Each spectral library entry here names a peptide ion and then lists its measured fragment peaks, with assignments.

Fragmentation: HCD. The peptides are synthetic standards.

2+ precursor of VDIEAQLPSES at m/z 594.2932
419.177/1000 y4
532.261/638 y5
769.409/497 b7
656.325/408 b6
217.081/225 y2-H2O
296.124/188 int. PSE-H2O
401.167/157 y4-H2O
314.135/136 int. PSE
670.337/126
457.227/120 b4
528.266/112 b5
429.198/94 int. DIEA
328.187/91 b3
427.219/89 int. LPSE
215.102/88 b2
752.385/84 b7-NH3
235.092/82 y2
106.050/78 y1
638.315/65 b6-H2O
751.400/64 b7-H2O
525.232/64
329.146/59 int. EAQ
358.161/58 int. DIE
136.075/58
116.070/58
741.412/55 a7
557.258/55
120.081/53
322.125/53 y3
133.061/52
442.229/52 int. IEAQ
185.092/49 int. PS
514.250/49 y5-H2O
543.240/48
409.210/47
311.135/43 int. EAQ-H2O
147.417/42
243.134/40 int. IE
953.499/40 b9
102.055/39 imm E
304.114/39 y3-H2O
660.317/39 y6
201.122/39
613.755/39
731.357/38 y7
173.128/38
147.428/37
510.256/37 b5-H2O
496.322/36
199.071/36
147.434/35
724.388/35
167.081/34 int. PS-H2O
541.995/34
1176.610/34
296.229/33
1028.056/33
429.167/32
192.831/32
386.760/32
187.072/32
632.279/32
738.892/31
344.677/31
Reliability: 99%